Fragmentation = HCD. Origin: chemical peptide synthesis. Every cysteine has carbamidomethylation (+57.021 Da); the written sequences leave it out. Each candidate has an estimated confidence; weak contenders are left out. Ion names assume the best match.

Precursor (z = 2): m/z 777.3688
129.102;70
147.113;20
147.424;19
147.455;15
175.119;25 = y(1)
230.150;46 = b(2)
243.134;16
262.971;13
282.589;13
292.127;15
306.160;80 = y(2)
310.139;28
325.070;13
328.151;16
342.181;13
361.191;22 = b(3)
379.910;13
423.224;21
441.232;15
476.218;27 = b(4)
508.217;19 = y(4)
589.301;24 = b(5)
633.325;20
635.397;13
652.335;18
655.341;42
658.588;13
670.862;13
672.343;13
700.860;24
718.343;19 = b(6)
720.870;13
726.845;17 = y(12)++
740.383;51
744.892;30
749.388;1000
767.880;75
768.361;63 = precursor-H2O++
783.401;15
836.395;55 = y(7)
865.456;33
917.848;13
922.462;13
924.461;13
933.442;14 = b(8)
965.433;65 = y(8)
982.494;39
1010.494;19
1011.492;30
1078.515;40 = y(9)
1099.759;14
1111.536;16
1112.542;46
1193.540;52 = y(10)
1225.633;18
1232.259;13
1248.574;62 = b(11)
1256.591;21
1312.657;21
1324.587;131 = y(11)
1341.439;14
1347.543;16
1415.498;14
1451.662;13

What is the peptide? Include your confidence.
  TKMDLESQISDMR (0.99)